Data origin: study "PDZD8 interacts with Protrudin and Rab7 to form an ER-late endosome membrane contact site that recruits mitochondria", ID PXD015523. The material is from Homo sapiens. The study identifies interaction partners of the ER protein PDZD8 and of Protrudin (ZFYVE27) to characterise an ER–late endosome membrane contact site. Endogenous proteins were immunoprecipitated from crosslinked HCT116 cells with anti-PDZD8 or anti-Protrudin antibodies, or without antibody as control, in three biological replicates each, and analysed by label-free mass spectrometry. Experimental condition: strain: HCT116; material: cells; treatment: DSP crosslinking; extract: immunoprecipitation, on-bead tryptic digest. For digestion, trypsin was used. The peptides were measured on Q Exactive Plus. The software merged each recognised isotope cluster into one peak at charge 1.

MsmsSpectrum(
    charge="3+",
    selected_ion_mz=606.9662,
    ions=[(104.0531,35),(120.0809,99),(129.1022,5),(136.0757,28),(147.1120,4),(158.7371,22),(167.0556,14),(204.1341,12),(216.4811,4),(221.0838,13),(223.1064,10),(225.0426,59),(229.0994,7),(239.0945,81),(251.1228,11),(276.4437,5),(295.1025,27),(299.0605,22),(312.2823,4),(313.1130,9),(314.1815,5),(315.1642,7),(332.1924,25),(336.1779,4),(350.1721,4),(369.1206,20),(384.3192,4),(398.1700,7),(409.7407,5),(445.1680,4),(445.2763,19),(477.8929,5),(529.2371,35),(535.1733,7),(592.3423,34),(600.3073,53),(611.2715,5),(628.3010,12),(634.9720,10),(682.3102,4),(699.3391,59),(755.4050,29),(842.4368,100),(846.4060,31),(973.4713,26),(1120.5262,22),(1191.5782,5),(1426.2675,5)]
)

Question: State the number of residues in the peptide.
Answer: Residues: 16.

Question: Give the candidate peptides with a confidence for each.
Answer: DGKNNVAFMSYFLQGK (confidence 0.99)

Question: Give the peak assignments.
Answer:
ion	m/z
y1	147.1120
y2	204.1341
y3	332.1924
y4	445.2763
y5	592.3423
y6	755.4050
y7	842.4368
y8	973.4713
y10	1191.5782
b5	529.2371
b6	628.3010
b7	699.3391
b7++	350.1721
b8	846.4060
y1-H2O	129.1022
y3-H2O	314.1815
y3-NH3	315.1642
b4-NH3	398.1700
b6-NH3	611.2715
b7-NH3	682.3102
a6	600.3073
imm(M)	104.0531
imm(F)	120.0809
imm(Y)	136.0757

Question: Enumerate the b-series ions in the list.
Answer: b5, b6, b7 and b8.

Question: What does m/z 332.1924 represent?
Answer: At m/z 332.1924: y3, corresponding to the last 3 residues (QGK), charge 1+.

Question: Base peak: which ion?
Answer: Peak m/z 842.4368 -> y7: the last 7 residues (SYFLQGK), charge 1+.

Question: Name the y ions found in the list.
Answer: y1, y2, y3, y4, y5, y6, y7, y8 and y10.